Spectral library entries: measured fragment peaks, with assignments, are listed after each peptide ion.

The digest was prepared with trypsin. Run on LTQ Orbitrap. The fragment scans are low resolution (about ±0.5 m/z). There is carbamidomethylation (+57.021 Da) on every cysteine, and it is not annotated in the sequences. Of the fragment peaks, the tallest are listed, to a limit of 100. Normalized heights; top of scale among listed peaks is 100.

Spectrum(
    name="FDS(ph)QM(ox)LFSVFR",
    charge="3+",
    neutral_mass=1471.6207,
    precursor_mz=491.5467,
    mz=[154.26, 168.15, 183.53, 217.17, 222.14, 236.95, 245.14, 249.19, 263.49, 273.17, 274.54, 277.20, 281.28, 292.52, 294.73, 302.36, 307.15, 309.31, 319.18, 321.07, 322.34, 327.24, 328.30, 344.48, 347.35, 353.16, 360.46, 370.16, 373.64, 374.36, 375.84, 402.78, 406.01, 416.88, 417.54, 419.59, 421.14, 424.05, 431.23, 432.67, 433.60, 469.19, 473.13, 474.25, 478.41, 479.53, 480.41, 483.26, 484.41, 508.30, 509.25, 518.12, 526.72, 533.29, 553.46, 562.77, 567.75, 576.56, 586.73, 607.09, 637.36, 638.23, 654.79, 655.43, 702.66, 705.20, 706.34, 720.34, 721.38, 738.32, 750.54, 751.57, 818.17, 851.53, 1469.48],
    intensity=[5, 6, 5, 5, 4, 4, 5, 7, 12, 3, 3, 4, 7, 4, 3, 4, 7, 3, 12, 12, 16, 3, 11, 5, 7, 9, 4, 5, 4, 3, 6, 3, 9, 9, 4, 9, 10, 3, 7, 7, 5, 29, 94, 40, 7, 46, 15, 74, 4, 100, 15, 9, 20, 3, 3, 5, 4, 3, 4, 10, 40, 3, 5, 30, 9, 44, 4, 21, 5, 4, 11, 3, 38, 5, 5],
    annotation=["", "", "", "", "", "", "b2-H2O", "", "", "", "", "", "", "", "", "", "", "", "y5-H2O++", "", "y2", "", "y5++", "", "", "b5++", "", "", "", "", "", "", "", "", "", "", "y3", "", "", "", "", "", "", "", "", "", "", "b7++", "", "y4", "y4 iso1", "b8-H2O++ or b8-NH3++", "b8++", "", "", "", "", "", "", "b5-H3PO4", "", "", "", "y5", "", "b5", "b5 iso1", "b6-H3PO4", "b6-H3PO4 iso1", "", "", "", "b6", "", ""]
)
Confidence in the match: very high, 99%

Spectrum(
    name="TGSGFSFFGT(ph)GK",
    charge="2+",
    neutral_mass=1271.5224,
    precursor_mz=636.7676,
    mz=[204.24, 246.13, 274.23, 287.21, 303.15, 344.23, 345.32, 385.24, 386.19, 402.16, 403.19, 414.20, 420.22, 432.28, 442.21, 443.27, 450.18, 491.22, 492.28, 499.40, 500.07, 501.23, 505.63, 508.73, 509.42, 514.06, 514.96, 516.33, 517.23, 518.20, 519.29, 522.88, 528.10, 542.58, 548.69, 562.87, 563.89, 568.68, 569.64, 570.42, 571.68, 572.50, 577.94, 578.90, 618.00, 618.90, 624.22, 626.93, 627.89, 629.77, 648.29, 656.07, 663.47, 664.22, 665.24, 666.28, 672.27, 681.35, 682.28, 684.39, 725.29, 736.23, 737.24, 738.27, 752.42, 753.48, 771.35, 772.34, 794.50, 795.34, 810.33, 811.37, 812.53, 813.36, 822.11, 823.31, 824.32, 829.42, 831.33, 850.31, 851.39, 852.39, 869.29, 870.28, 872.45, 900.39, 929.54, 953.47, 957.44, 968.87, 969.70, 970.56, 971.44, 997.82, 998.57, 1016.54, 1027.43, 1028.57, 1055.49, 1114.61],
    intensity=[3, 2, 2, 4, 2, 13, 4, 4, 2, 8, 2, 3, 4, 15, 10, 3, 8, 20, 8, 4, 7, 5, 3, 13, 3, 7, 2, 3, 5, 3, 6, 13, 3, 5, 14, 9, 3, 7, 16, 3, 12, 4, 65, 58, 13, 27, 6, 90, 100, 3, 5, 2, 3, 5, 6, 11, 2, 2, 3, 3, 14, 17, 9, 2, 2, 3, 11, 4, 3, 3, 3, 5, 6, 10, 13, 40, 5, 2, 5, 5, 13, 5, 2, 3, 3, 3, 5, 3, 2, 2, 5, 10, 7, 2, 3, 3, 13, 3, 3, 3],
    annotation=["y2", "b3", "", "y3-H3PO4", "b4", "y4-H3PO4", "", "y3", "", "", "", "", "", "b5-H2O", "y4", "y4 iso1", "b5", "y5-H3PO4", "y5-H3PO4 iso1", "", "", "", "", "y10-H3PO4++", "", "", "", "", "", "", "b6-H2O", "", "", "", "y10-H2O++", "", "", "", "", "", "", "", "", "", "", "", "", "", "prec-H2O++", "", "", "", "", "", "", "b7-H2O", "", "", "", "b7", "y7-H3PO4", "y6", "y6 iso1", "", "", "", "", "", "", "", "", "", "", "b8-H2O", "", "y7", "y7 iso1", "", "b8", "", "", "", "", "b9-H2O", "y8-H3PO4", "", "y9-H3PO4", "", "", "", "", "y8", "b10-H3PO4", "", "", "y10-H3PO4", "y9", "", "", ""]
)
Confidence in the match: very high, 99%

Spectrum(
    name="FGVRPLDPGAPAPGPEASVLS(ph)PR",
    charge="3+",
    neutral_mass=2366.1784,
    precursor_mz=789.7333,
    mz=[272.21, 381.60, 454.41, 470.25, 481.34, 483.94, 501.05, 506.10, 518.25, 520.50, 545.34, 546.30, 575.21, 590.04, 591.00, 595.47, 599.93, 603.08, 618.30, 621.48, 625.53, 630.39, 638.31, 653.22, 655.13, 657.61, 660.41, 666.20, 667.03, 671.83, 672.95, 677.51, 679.49, 680.72, 681.95, 685.63, 696.71, 697.67, 713.17, 715.86, 718.01, 721.54, 722.16, 723.05, 723.99, 725.20, 727.46, 731.29, 731.95, 767.36, 768.81, 771.95, 776.99, 779.79, 780.94, 785.34, 805.35, 810.93, 830.06, 834.51, 858.27, 859.02, 861.31, 886.01, 887.19, 900.11, 901.79, 905.58, 908.57, 909.22, 922.57, 924.45, 939.13, 965.25, 999.89, 1001.55, 1010.58, 1011.65, 1021.11, 1022.49, 1026.80, 1035.46, 1038.86, 1090.89, 1091.72, 1092.95, 1111.26, 1170.50, 1178.70, 1179.81, 1189.56, 1190.29, 1196.76, 1197.54, 1223.69, 1260.48, 1261.76, 1358.17, 1358.89, 1639.74],
    intensity=[5, 4, 8, 3, 4, 3, 3, 18, 11, 4, 8, 19, 7, 55, 3, 84, 3, 9, 5, 4, 4, 9, 4, 4, 6, 9, 7, 6, 11, 4, 7, 5, 100, 11, 6, 5, 11, 9, 11, 7, 5, 6, 5, 6, 6, 7, 13, 8, 6, 13, 5, 22, 5, 14, 7, 3, 4, 6, 4, 6, 4, 5, 4, 4, 4, 8, 7, 4, 16, 4, 4, 4, 5, 7, 8, 5, 45, 20, 6, 3, 6, 5, 4, 6, 9, 7, 8, 4, 35, 12, 38, 10, 4, 10, 4, 3, 4, 6, 5, 5],
    annotation=["y2", "", "y4-H3PO4", "", "", "", "", "b10++", "y9++", "", "", "", "", "b12++", "", "y11++", "", "", "", "", "", "", "", "", "", "", "", "", "b14++", "", "", "", "y13++", "", "", "", "", "", "", "", "", "", "", "", "", "", "", "", "", "b7-H2O", "", "", "", "b16++", "", "b7", "", "", "", "", "", "b18++", "", "", "", "", "", "y19-H3PO4++", "b19++", "", "b9-NH3", "", "", "b20++", "b21-H3PO4++", "", "b10", "b10 iso1", "", "", "", "y9", "", "", "y11-H3PO4", "", "", "", "b12", "b12 iso1", "y11", "", "", "", "", "y12", "", "", "", ""]
)
Confidence in the match: very high, 98%